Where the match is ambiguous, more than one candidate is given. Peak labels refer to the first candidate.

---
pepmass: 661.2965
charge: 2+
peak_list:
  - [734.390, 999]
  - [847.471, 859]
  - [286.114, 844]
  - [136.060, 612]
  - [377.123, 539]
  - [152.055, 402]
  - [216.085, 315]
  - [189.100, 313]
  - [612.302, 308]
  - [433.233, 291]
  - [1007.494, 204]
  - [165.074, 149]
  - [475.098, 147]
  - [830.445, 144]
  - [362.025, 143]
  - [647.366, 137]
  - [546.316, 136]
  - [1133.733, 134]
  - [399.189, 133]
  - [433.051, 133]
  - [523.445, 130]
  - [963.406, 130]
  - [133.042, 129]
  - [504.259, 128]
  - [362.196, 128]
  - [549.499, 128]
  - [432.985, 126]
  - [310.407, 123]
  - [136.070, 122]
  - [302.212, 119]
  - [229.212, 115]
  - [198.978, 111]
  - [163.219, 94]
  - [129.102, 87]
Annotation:
362.196  y3
433.233  y4
546.316  y5
647.366  y6
734.390  y7
847.471  y8
1007.494  y9
504.259  y9^2
475.098  b3
129.102  y1-H2O
830.445  y8-NH3
377.123  b3-H3PO4
612.302  precursor-H3PO4^2
133.042  imm. C(cam)
Matches:
1. S(+79.97)FC(+57.02)ISTLANTK - 99%
Mods: phosphorylation on S1 and carbamidomethylation on C3
Elemental formula: C53H89N14O21PS

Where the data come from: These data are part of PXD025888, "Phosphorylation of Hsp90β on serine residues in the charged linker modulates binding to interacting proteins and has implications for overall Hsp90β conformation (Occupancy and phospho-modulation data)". The sample under study is from Homo sapiens. Analysis was carried out on Orbitrap Fusion.